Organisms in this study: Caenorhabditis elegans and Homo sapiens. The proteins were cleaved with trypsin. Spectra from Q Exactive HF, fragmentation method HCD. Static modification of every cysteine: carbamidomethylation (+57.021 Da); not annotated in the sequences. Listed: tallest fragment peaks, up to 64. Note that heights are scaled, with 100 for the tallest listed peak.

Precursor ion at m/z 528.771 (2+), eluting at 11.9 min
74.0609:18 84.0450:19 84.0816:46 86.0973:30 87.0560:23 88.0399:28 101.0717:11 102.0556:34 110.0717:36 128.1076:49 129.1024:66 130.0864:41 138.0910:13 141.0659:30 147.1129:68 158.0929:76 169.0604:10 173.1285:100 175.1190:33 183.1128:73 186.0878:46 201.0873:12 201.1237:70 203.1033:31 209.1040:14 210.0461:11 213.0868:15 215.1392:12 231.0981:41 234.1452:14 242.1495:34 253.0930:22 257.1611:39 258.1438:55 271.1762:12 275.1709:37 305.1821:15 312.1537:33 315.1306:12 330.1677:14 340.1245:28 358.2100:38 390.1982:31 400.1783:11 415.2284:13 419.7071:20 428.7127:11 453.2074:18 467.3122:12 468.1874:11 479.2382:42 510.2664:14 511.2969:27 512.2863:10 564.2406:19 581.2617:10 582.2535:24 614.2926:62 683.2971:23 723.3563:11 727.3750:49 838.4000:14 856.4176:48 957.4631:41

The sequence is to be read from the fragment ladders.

The neutral mass calculated from the precursor m/z 528.771 and charge 2+ is 1055.527 Da.

We read the y series from the C-terminus, starting from water plus a proton (19.018):
y1 147.1129: +128.0951 = K
y2 275.1709: +128.0580 = Q
y3 390.1982: +115.0273 = D
y5 614.2926: +224.0944 = a gap, perhaps H + S
y6 727.3750: +113.0824 = L/I
y7 856.4176: +129.0426 = E
y8 957.4631: +101.0455 = T
From the final y ion to the full peptide (MH+): 99.07 = V

Beginning at a proton (1.007), read the b ions from the N-terminus:
b2 201.1237: +200.1164 = a gap, perhaps L/I + S, or T + V
b3 330.1677: +129.0440 = E

Result: VTEL[224.0944]DQK, incomplete where a mass is shown. L stands for leucine or isoleucine, which have the same mass.

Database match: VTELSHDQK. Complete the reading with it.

224.0944 Da is SH, whose residues add up to 224.091.
The peptide's calculated mass is 1055.525 Da.

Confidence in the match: confident
Fragment ions:
y_1 147.1129
y_2 275.1709
y_3 390.1982
y_5 614.2926
y_6 727.3750
y_7 856.4176
y_7^2+ 428.7127
y_8 957.4631
y_8^2+ 479.2382
b_2 201.1237
b_3 330.1677
y_1-H2O 129.1024
y_1-NH3 130.0864
y_2-H2O 257.1611
y_2-NH3 258.1438
y_7-H2O 838.4000
y_7-H2O^2+ 419.7071
b_2-H2O 183.1128
b_3-H2O 312.1537
a_2 173.1285
TE-CO internal 203.1033
TE-H2O internal 213.0868
TE internal 231.0981
HD internal 253.0930
SHD internal 340.1245
LSHD internal 453.2074
SHDQ internal 468.1874
imm. T 74.0609
imm. E-H2O 84.0450
imm. K-NH3 84.0816
imm. L/I 86.0973
imm. D 88.0399
imm. Q 101.0717
imm. E 102.0556
imm. H 110.0717